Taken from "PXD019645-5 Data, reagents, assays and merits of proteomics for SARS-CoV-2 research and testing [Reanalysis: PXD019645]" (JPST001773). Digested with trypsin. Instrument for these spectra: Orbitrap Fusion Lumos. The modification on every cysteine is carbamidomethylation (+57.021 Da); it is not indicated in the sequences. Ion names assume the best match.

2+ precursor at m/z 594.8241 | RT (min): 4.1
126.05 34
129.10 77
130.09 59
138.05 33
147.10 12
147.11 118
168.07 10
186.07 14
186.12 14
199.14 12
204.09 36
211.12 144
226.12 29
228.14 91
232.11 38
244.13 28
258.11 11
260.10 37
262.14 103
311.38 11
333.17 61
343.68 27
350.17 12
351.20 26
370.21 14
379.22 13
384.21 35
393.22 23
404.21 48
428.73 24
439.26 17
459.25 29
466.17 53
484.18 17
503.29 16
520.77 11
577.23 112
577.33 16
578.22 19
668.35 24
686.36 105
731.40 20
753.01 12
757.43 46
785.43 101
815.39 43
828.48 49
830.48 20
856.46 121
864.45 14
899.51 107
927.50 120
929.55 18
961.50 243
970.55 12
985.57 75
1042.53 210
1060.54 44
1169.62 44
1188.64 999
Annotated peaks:
129.10	y1-H2O
130.09	y1-NH3
147.11	y1
211.12	b2-NH3
228.14	b2
244.13	y2-H2O
258.11	internal-AAD
262.14	y2
333.17	y3
343.68	b6²⁺
384.21	b7-H2O²⁺
393.22	b7²⁺
404.21	y4
428.73	b8²⁺
503.29	y5
668.35	b6-H2O
686.36	b6
757.43	a7
785.43	b7
856.46	b8
864.45	y8
899.51	a9
927.50	b9
961.50	y9
1042.53	b10
1188.64	p
Likeliest peptide: ARPPYTVAADK, probability 99%
PTMs: none | Molecular formula: C53H85N15O16 | Theoretical neutral mass: 1187.6299 Da | Mass error: +3.2 ppm | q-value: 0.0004 | Neutral mass: 1187.634 Da